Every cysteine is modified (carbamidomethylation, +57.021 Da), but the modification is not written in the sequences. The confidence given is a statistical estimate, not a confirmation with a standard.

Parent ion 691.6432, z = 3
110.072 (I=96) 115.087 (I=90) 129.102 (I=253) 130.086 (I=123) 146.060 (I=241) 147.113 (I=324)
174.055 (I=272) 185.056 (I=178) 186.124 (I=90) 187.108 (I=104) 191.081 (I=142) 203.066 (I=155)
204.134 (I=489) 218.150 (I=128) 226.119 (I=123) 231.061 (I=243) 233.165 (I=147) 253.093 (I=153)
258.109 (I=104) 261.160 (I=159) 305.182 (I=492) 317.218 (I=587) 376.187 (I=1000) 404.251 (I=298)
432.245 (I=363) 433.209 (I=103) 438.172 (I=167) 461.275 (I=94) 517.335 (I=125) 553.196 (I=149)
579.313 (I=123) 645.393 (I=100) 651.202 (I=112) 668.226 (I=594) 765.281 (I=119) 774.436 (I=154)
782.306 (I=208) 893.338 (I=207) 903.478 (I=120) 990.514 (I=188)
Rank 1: DDANHDPQW[Trp->Kynurenin]SEEQIVSAK (90%)
Mods: oxidation to kynurenine on W9
Elemental formula: C86H129N25O35
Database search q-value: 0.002
Precursor neutral mass: 2071.908 Da
Explained peaks:
147.113 → y1 +K
218.150 → y2 +A
305.182 → y3 +S
404.251 → y4 +V
517.335 → y5 +I
645.393 → y6 +Q
774.436 → y7 +E
903.478 → y8 +E
990.514 → y9 +S
231.061 → b2 +DD
553.196 → b5 +ANH
668.226 → b6 +D
765.281 → b7 +P
893.338 → b8 +Q
129.102 → y1-H2O
130.086 → y1-NH3
651.202 → b6-NH3
438.172 → b8-H2O²⁺
203.066 → a2
187.108 → internal VS
226.119 → internal PQ
253.093 → internal HD
258.109 → internal EQ
110.072 → imm. H

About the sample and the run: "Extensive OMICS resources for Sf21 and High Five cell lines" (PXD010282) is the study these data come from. The study's record names Spodoptera frugiperda and Trichoplusia ni. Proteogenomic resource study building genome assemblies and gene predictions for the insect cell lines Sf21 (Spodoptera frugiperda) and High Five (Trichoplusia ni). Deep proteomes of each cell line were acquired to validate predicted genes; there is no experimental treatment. The sample: strain: Sf21; material: cells; extract: tryptic peptides, high pH reversed-phase prefractionated; method: MaxQuant Andromeda peak list, HCD FTMS. The digesting enzyme was trypsin. Fragments with a clear isotope pattern were recalculated as singly charged ions.